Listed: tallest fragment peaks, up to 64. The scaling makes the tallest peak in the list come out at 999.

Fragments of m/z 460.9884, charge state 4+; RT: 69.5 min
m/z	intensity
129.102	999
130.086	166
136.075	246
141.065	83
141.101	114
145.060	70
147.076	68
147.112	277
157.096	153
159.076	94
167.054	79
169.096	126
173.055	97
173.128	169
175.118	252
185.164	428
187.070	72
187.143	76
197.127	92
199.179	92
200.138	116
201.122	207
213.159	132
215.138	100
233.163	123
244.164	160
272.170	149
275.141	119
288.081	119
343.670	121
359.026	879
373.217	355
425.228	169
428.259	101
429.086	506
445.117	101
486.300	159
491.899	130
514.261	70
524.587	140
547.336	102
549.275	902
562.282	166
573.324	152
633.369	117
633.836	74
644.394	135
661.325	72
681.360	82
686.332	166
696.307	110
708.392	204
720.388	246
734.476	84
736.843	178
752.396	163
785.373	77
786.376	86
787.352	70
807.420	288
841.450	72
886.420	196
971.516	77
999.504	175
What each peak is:
mz,ion
129.102,a2
136.075,Y immonium
157.096,b2
175.118,y1
275.141,y4++
343.670,y5++
524.587,y13+++
549.275,y4
562.282,y14+++
686.332,y5
736.843,y12++
786.376,y13++
Call: GVLVGERDDTIHPNYR
Certainty: 0.90
Modified residues: none; Formula: C79H125N25O26; Calculated mass: 1839.9228 Da; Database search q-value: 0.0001; Protein's organism: Sparus aurata; Precursor neutral mass: 1839.924 Da

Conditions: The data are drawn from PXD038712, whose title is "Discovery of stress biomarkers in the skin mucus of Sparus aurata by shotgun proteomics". Derived from Sparus aurata. Conditions of this sample: material: skin mucus; treatment: hypoxia. The protease here was trypsin. MS/MS acquired on Q Exactive.